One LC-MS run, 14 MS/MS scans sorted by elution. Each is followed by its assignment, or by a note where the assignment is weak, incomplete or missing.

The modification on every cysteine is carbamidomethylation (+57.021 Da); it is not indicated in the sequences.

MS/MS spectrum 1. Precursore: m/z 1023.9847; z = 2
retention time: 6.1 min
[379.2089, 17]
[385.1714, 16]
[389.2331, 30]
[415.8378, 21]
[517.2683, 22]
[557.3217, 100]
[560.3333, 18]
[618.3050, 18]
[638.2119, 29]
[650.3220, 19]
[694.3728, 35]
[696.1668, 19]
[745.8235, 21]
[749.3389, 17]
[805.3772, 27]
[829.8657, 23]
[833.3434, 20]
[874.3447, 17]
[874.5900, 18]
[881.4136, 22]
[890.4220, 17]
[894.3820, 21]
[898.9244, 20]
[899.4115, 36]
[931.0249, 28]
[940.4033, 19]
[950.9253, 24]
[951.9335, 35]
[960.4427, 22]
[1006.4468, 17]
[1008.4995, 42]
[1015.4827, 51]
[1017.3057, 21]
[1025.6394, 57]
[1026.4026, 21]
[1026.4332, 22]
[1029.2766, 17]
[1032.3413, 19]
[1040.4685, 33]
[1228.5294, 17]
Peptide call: IHQHTCYVGEQHPALEK (90%)
Mods: only the fixed ones | Calculated mass: 2045.9741 Da | Cleavages seen: 8 of 16
Marked peaks: 379.2089 b3, 389.2331 y3, 557.3217 y5, 694.3728 y6, 745.8235 b12(2+), 829.8657 b14(2+), 898.9244 y15(2+), 940.4033 b7, 950.9253 b16(2+), 1008.4995 y9, 1015.4827 p-NH3(2+)

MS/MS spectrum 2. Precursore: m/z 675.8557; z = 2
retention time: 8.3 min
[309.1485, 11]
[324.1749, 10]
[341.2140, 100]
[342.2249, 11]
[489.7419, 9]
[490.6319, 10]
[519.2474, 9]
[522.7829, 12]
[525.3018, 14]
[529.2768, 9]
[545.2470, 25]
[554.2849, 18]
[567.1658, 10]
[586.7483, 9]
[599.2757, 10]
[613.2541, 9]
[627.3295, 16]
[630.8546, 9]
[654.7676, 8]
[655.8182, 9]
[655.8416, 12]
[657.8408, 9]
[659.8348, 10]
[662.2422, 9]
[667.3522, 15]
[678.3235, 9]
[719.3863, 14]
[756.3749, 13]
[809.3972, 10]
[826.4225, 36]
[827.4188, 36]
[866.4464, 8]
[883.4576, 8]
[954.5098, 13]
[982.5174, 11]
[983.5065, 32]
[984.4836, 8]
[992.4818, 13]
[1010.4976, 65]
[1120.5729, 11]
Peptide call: LCDRPLAPSPPK (90%)
Mods: only the fixed ones | Calculated mass: 1349.7126 Da | Cleavages seen: 4 of 11
Marked peaks: 341.2140 y3, 525.3018 y5, 545.2470 b4, 554.2849 b10(2+), 667.3522 p-NH3(2+), 809.3972 b7-NH3, 826.4225 b7, 827.4188 b7+i, 992.4818 b9-H2O, 1010.4976 b9

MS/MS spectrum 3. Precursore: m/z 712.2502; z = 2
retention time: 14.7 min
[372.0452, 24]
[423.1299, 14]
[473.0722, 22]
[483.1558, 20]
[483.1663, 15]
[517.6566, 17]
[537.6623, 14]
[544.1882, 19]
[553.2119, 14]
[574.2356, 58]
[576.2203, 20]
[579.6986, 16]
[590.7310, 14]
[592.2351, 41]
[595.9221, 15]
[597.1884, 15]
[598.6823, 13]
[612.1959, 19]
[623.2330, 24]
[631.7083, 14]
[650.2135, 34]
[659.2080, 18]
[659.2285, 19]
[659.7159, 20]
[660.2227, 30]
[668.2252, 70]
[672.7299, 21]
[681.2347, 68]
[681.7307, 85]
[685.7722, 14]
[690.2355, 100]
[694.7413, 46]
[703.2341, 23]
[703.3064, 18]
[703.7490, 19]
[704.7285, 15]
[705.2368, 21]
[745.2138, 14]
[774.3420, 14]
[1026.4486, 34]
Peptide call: none found

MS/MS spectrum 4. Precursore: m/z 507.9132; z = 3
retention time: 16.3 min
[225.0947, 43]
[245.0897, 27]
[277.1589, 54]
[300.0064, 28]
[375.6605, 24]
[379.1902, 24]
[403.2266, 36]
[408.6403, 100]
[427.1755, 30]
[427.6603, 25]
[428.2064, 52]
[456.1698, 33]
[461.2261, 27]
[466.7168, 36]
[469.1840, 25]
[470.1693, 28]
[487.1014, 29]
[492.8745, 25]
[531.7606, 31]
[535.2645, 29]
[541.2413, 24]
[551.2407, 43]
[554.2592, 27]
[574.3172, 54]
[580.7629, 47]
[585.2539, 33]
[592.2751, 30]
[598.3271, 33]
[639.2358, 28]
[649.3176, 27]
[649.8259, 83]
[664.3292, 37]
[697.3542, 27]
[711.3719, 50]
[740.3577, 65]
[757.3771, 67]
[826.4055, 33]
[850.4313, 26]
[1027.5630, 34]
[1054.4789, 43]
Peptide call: SHPNFLDHINAEK (90%)
Mods: none | Calculated mass: 1520.7372 Da | Cleavages seen: 5 of 12
Marked peaks: 225.0947 b2, 461.2261 y4, 535.2645 y9-NH3(2+), 574.3172 y5, 592.2751 y10-NH3(2+), 649.3176 y11(2+), 711.3719 y6, 826.4055 y7

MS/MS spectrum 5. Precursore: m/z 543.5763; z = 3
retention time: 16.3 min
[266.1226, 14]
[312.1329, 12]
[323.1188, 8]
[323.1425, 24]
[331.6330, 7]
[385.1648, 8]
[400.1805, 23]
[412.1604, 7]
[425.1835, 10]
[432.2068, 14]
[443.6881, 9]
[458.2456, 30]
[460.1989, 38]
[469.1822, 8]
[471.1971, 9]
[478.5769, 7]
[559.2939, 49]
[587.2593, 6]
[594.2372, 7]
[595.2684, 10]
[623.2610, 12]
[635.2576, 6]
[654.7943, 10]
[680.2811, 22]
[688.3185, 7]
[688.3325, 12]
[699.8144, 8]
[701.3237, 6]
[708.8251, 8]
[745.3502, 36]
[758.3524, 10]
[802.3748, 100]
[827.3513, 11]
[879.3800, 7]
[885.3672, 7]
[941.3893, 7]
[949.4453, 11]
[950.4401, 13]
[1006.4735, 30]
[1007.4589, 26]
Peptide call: GHQHYGFGGETWPR (99%)
Mods: none | Calculated mass: 1627.7280 Da | Cleavages seen: 9 of 13
Marked peaks: 266.1226 int. HQ, 312.1329 b5(2+), 323.1425 b3, 432.2068 a4, 458.2456 y3, 460.1989 b4, 471.1971 b9(2+), 559.2939 y4, 595.2684 a5, 623.2610 b5, 680.2811 b6, 688.3325 y5, 708.8251 y12-H2O(2+), 745.3502 y6, 802.3748 y7, 827.3513 b7, 941.3893 b9, 949.4453 y8, 950.4401 y8+i, 1006.4735 y9

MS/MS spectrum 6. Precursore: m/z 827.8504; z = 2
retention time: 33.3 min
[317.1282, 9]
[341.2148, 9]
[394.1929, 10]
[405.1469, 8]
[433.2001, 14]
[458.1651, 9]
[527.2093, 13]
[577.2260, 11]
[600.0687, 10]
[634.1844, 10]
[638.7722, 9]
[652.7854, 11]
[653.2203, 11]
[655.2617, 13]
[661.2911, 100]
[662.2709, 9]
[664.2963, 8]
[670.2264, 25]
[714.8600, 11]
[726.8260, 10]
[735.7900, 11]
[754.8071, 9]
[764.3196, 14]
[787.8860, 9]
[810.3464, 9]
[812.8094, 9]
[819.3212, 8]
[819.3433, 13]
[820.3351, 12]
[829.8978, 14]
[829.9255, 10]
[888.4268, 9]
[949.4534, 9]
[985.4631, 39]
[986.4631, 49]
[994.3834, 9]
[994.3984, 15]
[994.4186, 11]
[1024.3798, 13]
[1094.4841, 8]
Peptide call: FGMSSCPQVPMEER (90%)
Mods: only the fixed ones | Calculated mass: 1653.6949 Da | Cleavages seen: 4 of 13
Marked peaks: 433.2001 y3, 661.2911 y5, 670.2264 b6, 819.3433 p-NH3(2+), 888.4268 y7, 985.4631 y8, 994.4186 b9

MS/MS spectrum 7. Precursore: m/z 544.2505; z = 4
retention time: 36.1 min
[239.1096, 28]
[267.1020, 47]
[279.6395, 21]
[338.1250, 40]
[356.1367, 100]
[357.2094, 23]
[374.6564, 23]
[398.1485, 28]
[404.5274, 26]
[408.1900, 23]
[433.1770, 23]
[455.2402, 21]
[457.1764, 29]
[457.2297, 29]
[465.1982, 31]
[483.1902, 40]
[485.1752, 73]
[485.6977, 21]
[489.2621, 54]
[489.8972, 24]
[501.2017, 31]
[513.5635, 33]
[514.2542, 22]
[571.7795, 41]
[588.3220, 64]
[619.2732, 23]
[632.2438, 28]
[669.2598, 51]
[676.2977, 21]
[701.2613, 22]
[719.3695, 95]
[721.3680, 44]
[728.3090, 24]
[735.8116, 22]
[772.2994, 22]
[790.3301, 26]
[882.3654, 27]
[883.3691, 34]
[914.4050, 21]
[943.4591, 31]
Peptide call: SMHEFSAKDIDGHMVNLDK (90%)
Mods: none | Calculated mass: 2172.9932 Da | Cleavages seen: 7 of 18
Marked peaks: 338.1250 b3-H2O, 356.1367 b3, 357.2094 y3-H2O, 398.1485 int. MHE, 457.2297 y8(2+), 485.1752 b4, 489.2621 y4, 501.2017 int. HEFS, 588.3220 y5, 632.2438 b5, 701.2613 b6-H2O, 719.3695 y6, 728.3090 b13(2+), 772.2994 b7-H2O

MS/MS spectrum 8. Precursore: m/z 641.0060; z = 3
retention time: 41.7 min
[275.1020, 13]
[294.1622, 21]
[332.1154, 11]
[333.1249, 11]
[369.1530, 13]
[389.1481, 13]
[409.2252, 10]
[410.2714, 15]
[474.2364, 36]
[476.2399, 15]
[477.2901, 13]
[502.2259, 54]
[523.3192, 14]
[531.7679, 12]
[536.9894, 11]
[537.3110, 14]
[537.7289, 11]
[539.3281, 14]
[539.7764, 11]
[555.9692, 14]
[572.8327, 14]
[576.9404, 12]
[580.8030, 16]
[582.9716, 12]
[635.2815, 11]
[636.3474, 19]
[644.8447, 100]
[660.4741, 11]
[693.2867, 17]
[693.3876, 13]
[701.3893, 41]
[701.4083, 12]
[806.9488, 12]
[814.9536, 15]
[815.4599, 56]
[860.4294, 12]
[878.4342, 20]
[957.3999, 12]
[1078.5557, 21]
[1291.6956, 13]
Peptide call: EYGGIIPISLPEDHRPK (90%)
Mods: none | Calculated mass: 1920.0105 Da | Cleavages seen: 6 of 16
Marked peaks: 275.1020 b2-H2O, 294.1622 int. HR, 332.1154 b3-H2O, 389.1481 b4-H2O, 502.2259 b5-H2O, 537.3110 y4, 539.7764 y9(2+), 635.2815 int. PEDHR, 636.3474 y11-NH3(2+), 644.8447 y11(2+), 701.3893 y12(2+), 814.9536 y15(2+), 860.4294 y7-H2O, 878.4342 y7, 1078.5557 y9

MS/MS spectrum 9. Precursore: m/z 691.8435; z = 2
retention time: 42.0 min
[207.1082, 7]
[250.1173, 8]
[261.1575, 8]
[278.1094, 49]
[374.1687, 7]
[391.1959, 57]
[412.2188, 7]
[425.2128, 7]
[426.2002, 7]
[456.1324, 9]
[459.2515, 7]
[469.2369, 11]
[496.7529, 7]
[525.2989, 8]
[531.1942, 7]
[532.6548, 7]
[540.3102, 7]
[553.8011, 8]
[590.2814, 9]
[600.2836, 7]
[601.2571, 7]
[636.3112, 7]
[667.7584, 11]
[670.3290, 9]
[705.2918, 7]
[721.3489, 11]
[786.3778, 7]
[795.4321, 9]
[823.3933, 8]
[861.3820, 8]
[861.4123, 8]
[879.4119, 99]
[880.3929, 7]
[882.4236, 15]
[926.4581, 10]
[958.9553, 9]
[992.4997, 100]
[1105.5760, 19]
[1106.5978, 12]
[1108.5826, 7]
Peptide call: YNILGTNTIMDK (80%)
Marked peaks: 250.1173 a2, 278.1094 b2, 374.1687 b3-NH3, 391.1959 b3, 496.7529 y9(2+), 590.2814 y5-NH3, 721.3489 y6, 861.4123 y8-H2O, 879.4119 y8, 992.4997 y9, 1105.5760 y10

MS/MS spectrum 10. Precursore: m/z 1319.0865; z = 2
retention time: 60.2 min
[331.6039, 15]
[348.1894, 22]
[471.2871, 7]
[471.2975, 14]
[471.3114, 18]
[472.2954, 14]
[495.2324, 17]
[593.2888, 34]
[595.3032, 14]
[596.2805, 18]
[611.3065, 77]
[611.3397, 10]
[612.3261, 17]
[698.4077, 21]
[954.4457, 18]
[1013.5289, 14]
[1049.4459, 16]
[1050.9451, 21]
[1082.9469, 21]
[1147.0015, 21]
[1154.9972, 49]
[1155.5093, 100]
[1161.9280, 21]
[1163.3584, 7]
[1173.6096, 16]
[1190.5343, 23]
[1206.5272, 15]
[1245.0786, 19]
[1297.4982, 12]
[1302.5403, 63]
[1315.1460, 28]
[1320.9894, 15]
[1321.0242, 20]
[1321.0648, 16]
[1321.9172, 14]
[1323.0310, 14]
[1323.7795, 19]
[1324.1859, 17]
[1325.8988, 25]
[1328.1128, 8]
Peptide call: NLTPNAPNMCGMYCSDLLNPNLK (90%)
Mods: only the fixed ones | Calculated mass: 2636.1855 Da | Cleavages seen: 6 of 22
Marked peaks: 471.2975 y4, 593.2888 b6-H2O, 611.3065 b6, 698.4077 y6, 1013.5289 y9, 1049.4459 y18(2+), 1154.9972 y20(2+)

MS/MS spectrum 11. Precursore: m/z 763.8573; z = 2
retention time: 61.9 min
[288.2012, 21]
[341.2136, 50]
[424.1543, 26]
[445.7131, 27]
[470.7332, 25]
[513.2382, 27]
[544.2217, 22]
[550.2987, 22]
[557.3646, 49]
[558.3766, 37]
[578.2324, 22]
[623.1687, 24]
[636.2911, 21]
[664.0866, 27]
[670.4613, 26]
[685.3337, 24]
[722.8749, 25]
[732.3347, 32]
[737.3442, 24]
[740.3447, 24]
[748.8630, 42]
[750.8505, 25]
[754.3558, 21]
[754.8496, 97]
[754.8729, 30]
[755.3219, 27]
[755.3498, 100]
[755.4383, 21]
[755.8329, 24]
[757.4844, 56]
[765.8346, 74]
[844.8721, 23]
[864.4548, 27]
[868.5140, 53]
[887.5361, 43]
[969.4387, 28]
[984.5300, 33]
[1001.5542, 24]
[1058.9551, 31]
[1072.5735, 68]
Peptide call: no peptide assigned

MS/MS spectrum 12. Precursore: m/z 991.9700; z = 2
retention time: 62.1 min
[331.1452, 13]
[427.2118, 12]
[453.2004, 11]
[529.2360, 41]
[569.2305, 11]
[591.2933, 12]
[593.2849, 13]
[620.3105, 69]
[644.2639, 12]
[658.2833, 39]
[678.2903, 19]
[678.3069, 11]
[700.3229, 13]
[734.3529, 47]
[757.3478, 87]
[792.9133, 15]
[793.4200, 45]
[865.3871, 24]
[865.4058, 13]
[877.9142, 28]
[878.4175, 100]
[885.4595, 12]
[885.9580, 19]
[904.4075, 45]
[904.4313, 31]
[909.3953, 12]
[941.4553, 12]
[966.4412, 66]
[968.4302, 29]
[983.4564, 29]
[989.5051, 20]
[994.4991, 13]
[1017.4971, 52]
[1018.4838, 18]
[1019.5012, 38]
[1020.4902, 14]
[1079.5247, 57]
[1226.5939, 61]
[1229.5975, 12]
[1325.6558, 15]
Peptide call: LDPTCAVFITMNPGYAGR (99%)
Mods: only the fixed ones | Calculated mass: 1981.9390 Da | Cleavages seen: 9 of 17
Marked peaks: 427.2118 b4, 569.2305 b5-H2O, 620.3105 y6, 658.2833 b6, 734.3529 y7, 757.3478 b7, 865.3871 y8, 877.9142 y16(2+), 904.4075 b8, 966.4412 y9, 983.4564 p-NH3(2+), 989.5051 a9, 1017.4971 b9, 1079.5247 y10, 1226.5939 y11, 1325.6558 y12

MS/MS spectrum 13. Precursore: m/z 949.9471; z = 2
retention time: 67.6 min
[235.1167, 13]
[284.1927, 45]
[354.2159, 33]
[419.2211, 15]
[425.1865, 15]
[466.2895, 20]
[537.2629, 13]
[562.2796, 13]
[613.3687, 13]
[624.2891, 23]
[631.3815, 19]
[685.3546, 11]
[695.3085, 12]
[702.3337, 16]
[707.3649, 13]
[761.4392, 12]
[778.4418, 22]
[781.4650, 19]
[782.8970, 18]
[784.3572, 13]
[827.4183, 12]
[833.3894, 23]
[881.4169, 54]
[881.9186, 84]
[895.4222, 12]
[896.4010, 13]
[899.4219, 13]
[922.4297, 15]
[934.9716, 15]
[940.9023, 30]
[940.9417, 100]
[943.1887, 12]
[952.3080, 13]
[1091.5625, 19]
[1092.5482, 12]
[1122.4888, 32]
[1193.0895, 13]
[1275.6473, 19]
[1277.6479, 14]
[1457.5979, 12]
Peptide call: HPPTFDNLYEYFISR (90%)
Mods: none | Calculated mass: 1897.8999 Da | Cleavages seen: 6 of 14
Marked peaks: 235.1167 b2, 537.2629 y8-NH3(2+), 562.2796 b5-H2O, 685.3546 y5, 695.3085 b6, 784.3572 y12(2+), 881.4169 y14(2+), 881.9186 y14(2+)+i, 922.4297 b8, 940.9417 p-H2O(2+)

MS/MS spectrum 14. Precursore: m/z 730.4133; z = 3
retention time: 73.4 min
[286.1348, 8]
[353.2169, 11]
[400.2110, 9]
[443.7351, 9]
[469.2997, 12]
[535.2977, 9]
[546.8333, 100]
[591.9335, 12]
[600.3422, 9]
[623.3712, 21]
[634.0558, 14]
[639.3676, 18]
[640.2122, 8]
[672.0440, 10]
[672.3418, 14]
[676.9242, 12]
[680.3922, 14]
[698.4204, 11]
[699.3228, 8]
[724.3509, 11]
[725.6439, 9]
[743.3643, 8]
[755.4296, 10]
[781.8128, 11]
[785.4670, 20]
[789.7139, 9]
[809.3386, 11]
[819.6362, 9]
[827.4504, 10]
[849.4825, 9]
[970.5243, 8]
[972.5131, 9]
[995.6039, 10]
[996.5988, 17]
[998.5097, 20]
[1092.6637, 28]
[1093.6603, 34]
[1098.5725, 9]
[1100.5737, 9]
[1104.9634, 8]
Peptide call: EILITAGGENVPPIPVETLVK (90%)
Mods: none | Calculated mass: 2188.2355 Da | Cleavages seen: 7 of 20
Marked peaks: 469.2997 b4, 546.8333 y10(2+), 623.3712 b6-H2O, 639.3676 int. PVETLV, 680.3922 b7-H2O, 698.4204 b7, 755.4296 b8, 785.4670 y7, 995.6039 y9, 998.5097 b10, 1092.6637 y10, 1093.6603 y10+i

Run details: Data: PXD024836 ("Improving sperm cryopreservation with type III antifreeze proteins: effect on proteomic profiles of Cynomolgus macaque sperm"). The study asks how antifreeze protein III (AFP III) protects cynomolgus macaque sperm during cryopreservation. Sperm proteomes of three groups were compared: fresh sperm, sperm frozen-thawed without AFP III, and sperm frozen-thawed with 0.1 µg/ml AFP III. Cleaved with trypsin. Instrument = timsTOF Pro.